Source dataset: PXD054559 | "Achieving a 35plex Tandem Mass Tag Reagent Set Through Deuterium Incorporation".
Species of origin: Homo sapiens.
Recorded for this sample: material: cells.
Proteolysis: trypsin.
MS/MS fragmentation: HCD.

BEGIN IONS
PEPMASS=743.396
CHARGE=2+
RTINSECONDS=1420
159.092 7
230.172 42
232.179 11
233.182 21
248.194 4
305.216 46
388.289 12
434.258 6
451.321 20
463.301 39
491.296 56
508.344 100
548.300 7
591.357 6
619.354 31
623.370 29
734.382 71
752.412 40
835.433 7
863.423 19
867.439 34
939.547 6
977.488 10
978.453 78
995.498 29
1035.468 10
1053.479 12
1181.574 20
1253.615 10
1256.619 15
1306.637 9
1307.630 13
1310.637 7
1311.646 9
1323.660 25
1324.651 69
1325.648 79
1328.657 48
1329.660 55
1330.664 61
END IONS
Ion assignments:
- y1, 451.321
- y2, 508.344
- y3, 623.370
- y4, 752.412
- y5, 867.439
- y6, 995.498
- b1, 491.296
- b2, 619.354
- b3, 734.382
- b4, 863.423
- b5, 978.453
- b6, 1035.468
- y6-H2O, 977.488
- a1, 463.301
- a2, 591.357
- a4, 835.433
- imm W, 159.092
- intact tag, 305.216
Leading candidate: [TMTpro]-WQDEDGK[TMTpro], probability 0.99
Modifications: a TMTpro tag on the N-terminus and a TMTpro tag on K7; Molecular formula: C53[13C]14H102N12[15N]4O21; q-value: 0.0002; Protein: Large ribosomal subunit protein uL3 (RPL3, P39023); Position in protein: 137-143; Residues the ladder does not order: none